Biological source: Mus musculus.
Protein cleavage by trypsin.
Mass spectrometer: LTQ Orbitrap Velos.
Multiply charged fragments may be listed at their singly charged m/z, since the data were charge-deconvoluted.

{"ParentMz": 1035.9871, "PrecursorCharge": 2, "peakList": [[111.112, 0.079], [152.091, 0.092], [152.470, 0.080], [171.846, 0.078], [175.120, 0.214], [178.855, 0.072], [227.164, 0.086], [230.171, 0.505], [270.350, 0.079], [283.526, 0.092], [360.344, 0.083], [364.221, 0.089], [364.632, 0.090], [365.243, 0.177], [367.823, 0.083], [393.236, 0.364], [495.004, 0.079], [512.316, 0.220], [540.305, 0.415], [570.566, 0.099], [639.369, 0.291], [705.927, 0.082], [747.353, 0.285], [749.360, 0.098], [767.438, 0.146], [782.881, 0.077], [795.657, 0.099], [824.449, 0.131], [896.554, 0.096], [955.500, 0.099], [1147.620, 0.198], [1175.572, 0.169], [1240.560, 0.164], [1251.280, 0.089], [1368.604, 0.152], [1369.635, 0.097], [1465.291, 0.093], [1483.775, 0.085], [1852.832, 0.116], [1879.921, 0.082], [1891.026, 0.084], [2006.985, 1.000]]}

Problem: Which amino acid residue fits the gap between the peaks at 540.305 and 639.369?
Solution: The gap is 99.064, which matches valine (V), residue mass 99.068.

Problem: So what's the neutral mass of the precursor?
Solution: The m/z less the proton mass (1.00728), all multiplied by 2, is 2069.960 Da.

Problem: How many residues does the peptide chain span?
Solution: Number of residues: 16.

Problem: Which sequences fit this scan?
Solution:
- [TMT6plex]-YFVQGMGYM[Oxidation]PSASMTR | very likely, 90%
- [TMT6plex]-YFVQGMGYMPSASM[Oxidation]TR | long shot, 10%
Too few site-determining ions to place the modification firmly.

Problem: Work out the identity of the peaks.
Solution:
y1: 175.120
tag ion: 230.171
a1: 365.243
b1: 393.236
a2: 512.316
b2: 540.305
b3: 639.369
y7: 749.360
b4: 767.438
b5: 824.449
b6: 955.500
b8: 1175.572
y13-CH4SO: 1368.604

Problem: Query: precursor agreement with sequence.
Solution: The error is +1.0 ppm relative to the theoretical m/z of 1035.9861.

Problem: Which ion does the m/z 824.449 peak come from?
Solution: The m/z 824.449 peak is b5, meaning the first 5 residues (YFVQG), charge 1+.

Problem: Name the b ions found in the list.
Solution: b1, b2, b3, b4, b5, b6 and b8.

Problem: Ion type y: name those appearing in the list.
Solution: y1 and y7.